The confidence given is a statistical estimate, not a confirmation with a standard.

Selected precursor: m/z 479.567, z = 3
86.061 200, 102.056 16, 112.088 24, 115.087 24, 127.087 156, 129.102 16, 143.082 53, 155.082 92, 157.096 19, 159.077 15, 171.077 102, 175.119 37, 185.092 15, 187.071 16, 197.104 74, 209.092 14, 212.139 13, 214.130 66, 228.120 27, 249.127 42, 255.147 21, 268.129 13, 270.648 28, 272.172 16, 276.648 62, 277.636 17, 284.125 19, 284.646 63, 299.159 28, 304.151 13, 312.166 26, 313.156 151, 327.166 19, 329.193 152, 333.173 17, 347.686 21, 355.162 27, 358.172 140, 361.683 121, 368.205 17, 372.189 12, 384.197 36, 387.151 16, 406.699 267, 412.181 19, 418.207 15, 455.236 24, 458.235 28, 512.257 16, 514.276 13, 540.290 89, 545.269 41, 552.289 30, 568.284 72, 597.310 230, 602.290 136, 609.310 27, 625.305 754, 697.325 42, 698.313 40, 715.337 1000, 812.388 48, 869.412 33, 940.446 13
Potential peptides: no peptide assigned

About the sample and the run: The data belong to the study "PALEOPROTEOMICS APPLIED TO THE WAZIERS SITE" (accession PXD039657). Experimental condition: material: ancient bone (Pleistocene); extract: eFASP tryptic digest. The proteins were cleaved with trypsin. What were the spectra measured on? Q Exactive Plus.